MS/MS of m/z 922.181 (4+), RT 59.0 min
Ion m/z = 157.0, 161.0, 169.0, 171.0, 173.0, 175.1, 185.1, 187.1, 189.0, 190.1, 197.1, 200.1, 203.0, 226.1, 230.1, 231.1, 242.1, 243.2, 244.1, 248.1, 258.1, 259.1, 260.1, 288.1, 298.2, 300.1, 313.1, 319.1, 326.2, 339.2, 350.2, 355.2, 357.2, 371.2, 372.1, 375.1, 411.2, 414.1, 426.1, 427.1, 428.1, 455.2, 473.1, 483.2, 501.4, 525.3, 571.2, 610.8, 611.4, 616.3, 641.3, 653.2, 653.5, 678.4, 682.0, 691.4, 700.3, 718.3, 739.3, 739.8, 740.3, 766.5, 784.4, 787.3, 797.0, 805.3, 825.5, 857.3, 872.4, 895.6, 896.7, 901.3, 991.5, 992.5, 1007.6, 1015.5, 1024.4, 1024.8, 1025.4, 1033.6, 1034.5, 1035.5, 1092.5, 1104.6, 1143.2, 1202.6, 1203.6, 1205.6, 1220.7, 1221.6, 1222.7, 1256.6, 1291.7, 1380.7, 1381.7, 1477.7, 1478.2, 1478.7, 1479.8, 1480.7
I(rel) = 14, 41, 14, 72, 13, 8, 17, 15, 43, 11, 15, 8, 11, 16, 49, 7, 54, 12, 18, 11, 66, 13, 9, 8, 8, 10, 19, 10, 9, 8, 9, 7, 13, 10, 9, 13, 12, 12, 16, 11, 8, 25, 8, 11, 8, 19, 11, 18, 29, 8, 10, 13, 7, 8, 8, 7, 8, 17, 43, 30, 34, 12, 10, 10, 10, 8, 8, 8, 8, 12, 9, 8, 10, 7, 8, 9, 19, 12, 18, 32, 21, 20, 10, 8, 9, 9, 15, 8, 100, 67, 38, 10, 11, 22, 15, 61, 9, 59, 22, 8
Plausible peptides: {"STADSGGEGLETAPKSEEFSDLPC(+57.02)PVEEIKNYTK": "very strong, 99%"}
PTMs: carbamidomethylation on C24; Molecular formula: C157H245N39O61S; Calculated mass: 3684.6989 Da; Share of listed intensity explained: 41%; From protein: Biorientation of chromosomes in cell division protein 1-like 1 (BOD1L1, Q8NFC6); Taxon: Homo sapiens; Stretches of unproven order: S1-T2, A3-D4, S5-L22, P25-V26, T33-K34
Peaks accounted for:
  161.0 a2+
  171.0 b2-H2O+
  189.0 b2+
  242.1 b3-H2O+
  248.1 y2+
  357.2 b4-H2O+
  375.1 b4+
  411.2 y3+
  525.3 y4+
  610.8 y10++
  653.2 y5+
  739.3 y12++
  766.5 y6+
  857.3 b10-H2O+
  895.6 y7+
  896.7 y7+ isotope
  1007.6 y8-NH3+
  1024.4 y8+
  1104.6 y30+++
  1143.2 y19++ or y31+++
  1202.6 y10-H2O+
  1203.6 y10-NH3+
  1220.7 y10+
  1221.6 y10+ isotope
  1380.7 y11+
  1381.7 y11+ isotope
  1477.7 y12+

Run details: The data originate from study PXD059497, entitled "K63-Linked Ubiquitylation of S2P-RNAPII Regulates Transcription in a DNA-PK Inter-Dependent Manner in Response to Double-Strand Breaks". Sampled organism(s): Homo sapiens. Sample details: strain: U2OS; material: cell lysate immunoprecipitate; treatment: neocarzinostatin; time: 2 h; antibody: control IgG; extract: immunoprecipitation, on-bead digestion. Proteins were cut into peptides with trypsin. Spectra from Orbitrap Fusion Lumos, fragmentation method HCD. Fragment m/z values are accurate only to about 0.5.